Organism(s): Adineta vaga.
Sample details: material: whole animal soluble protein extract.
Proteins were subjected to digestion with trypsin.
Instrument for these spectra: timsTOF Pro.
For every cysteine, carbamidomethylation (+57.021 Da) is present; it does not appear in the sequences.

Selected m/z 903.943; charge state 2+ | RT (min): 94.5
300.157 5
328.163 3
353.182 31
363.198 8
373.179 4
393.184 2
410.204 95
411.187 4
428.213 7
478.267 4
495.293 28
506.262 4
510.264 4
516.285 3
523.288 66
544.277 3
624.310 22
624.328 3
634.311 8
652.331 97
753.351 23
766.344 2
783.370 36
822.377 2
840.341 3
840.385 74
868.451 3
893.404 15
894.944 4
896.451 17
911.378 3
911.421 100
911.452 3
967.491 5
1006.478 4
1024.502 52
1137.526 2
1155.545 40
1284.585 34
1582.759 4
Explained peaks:
363.198: y3
510.264: y4
624.310: y5
753.351: y6
840.385: y7
911.421: y8
1024.502: y9
1155.545: y10
1284.585: y11
1582.759: y14
353.182: b3
410.204: b4
523.288: b5
652.331: b6
783.370: b7
896.451: b8
967.491: b9
822.377: y7-H2O
893.404: y8-H2O
1137.526: y10-H2O
506.262: b5-NH3
634.311: b6-H2O
766.344: b7-NH3
495.293: a5
894.944: parent-H2O++
300.157: int GLE
428.213: int QGLE
ID: [-17.0265]-QIQGLEMIASENFTSR (99%)
Theoretical neutral mass: 1805.8618 Da
Cleavages seen: 12 of 15
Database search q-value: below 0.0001
Source protein: Serine hydroxymethyltransferase (EDS130_LOCUS23474, A0A814TU18)
Residues: 50-65
Neutral mass: 1805.871 Da